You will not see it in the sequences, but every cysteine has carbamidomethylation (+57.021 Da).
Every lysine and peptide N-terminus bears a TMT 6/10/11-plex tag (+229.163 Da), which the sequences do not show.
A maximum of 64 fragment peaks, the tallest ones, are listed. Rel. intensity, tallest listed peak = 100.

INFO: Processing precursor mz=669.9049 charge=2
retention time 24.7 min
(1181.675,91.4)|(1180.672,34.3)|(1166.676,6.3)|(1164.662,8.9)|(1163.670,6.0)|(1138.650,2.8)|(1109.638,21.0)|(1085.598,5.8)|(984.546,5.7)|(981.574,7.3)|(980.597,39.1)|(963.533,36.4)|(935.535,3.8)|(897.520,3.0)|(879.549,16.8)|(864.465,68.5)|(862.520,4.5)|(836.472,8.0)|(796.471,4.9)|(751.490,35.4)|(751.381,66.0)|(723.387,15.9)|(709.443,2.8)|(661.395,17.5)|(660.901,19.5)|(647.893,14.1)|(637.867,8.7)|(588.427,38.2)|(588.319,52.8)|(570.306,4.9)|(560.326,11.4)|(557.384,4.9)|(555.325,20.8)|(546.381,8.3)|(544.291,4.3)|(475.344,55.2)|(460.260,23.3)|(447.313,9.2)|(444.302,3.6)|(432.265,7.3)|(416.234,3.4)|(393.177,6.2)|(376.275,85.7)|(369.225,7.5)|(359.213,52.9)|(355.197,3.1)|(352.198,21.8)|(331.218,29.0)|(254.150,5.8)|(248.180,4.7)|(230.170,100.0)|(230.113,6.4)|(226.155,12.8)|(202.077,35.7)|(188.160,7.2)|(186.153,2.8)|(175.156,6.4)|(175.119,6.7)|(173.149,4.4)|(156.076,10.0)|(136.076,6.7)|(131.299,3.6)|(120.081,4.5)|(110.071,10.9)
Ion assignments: 230.170: intact tag, 376.275: y1, 864.465: b5, 751.381: b4, 475.344: y2, 359.213: b1, 588.319: b3, 980.597: y6, 588.427: y3, 963.533: b6, 751.490: y4, 331.218: a1, 460.260: b2, 660.901: parent-18^2, 661.395: parent-17^2, 879.549: y5, 723.387: a4, 560.326: a3, 836.472: a5, 432.265: a2, 136.076: imm Y, 230.113: internal TQ, 393.177: internal TQY, 570.306: b3-18, 862.520: y5-17, 935.535: a6
Candidates, best first:
  ETQYIVK - 99%
PTMs: only the fixed ones; Chemical formula: C56[13C]8H105N11[15N]2O17; Share of listed intensity explained: 66%; Backbone bonds with an ion: 6 of 6; Protein: DNA alkylation repair protein (EU348_06435, A0A411DKE4); Residues: 252-258; Order not fixed by the main ion series: none

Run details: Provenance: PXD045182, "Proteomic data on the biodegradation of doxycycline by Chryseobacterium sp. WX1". This one is from Chryseobacterium sp. P567. The sample: strain: WX1; material: cells; time: 24 h; medium: doxycycline degradation medium. The sample was digested using trypsin. Spectra were recorded on Orbitrap Exploris 480 using HCD fragmentation.